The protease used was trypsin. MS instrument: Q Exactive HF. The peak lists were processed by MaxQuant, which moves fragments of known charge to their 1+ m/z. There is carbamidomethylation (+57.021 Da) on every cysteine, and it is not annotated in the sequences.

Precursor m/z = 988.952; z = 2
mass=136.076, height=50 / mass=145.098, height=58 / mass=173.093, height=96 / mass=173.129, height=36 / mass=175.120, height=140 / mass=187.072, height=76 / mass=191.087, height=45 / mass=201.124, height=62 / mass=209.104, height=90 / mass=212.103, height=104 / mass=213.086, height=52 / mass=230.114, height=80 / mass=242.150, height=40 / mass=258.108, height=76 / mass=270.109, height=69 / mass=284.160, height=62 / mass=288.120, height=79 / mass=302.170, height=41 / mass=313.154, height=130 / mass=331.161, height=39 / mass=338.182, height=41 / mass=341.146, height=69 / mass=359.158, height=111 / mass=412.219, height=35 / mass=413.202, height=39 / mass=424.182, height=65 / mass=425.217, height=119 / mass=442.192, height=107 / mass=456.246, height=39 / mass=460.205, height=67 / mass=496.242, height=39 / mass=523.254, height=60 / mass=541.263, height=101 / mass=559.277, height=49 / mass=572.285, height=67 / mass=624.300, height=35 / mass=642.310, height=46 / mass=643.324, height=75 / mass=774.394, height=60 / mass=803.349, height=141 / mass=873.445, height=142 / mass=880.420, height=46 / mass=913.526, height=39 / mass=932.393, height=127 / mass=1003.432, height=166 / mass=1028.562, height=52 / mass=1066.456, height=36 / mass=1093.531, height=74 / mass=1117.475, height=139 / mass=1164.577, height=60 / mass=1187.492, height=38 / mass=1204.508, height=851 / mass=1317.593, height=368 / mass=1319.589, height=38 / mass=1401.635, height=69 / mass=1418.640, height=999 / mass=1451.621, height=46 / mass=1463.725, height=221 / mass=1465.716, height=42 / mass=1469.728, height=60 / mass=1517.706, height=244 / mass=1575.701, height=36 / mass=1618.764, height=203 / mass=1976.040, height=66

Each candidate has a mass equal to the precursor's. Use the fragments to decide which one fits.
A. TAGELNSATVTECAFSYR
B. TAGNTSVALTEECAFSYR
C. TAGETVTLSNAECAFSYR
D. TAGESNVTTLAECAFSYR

Answer: C
Matched b and y ions per candidate: 11 for A, 9 for B, 19 for C and 12 for D.

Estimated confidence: near certain
Peak annotations: 136.076 = imm(Y), 145.098 = a2, 173.093 = b2, 173.129 = int TV-CO, 175.120 = y1, 187.072 = int GE, 201.124 = int TV, 212.103 = b3-H2O, 230.114 = b3, 258.108 = int AGE, 270.109 = int GET-H2O, 284.160 = int TVT-H2O, 288.120 = int GET, 302.170 = int TVT, 331.161 = a4, 338.182 = y2, 341.146 = b4-H2O, 359.158 = b4, 425.217 = y3, 442.192 = b5-H2O, 460.205 = b5, 541.263 = b6-H2O, 559.277 = b6, 572.285 = y4, 642.310 = b7-H2O, 643.324 = y5, 803.349 = y6, 932.393 = y7, 1003.432 = y8, 1117.475 = y9, 1187.492 = y10-NH3, 1204.508 = y10, 1317.593 = y11, 1418.640 = y12, 1517.706 = y13, 1618.764 = y14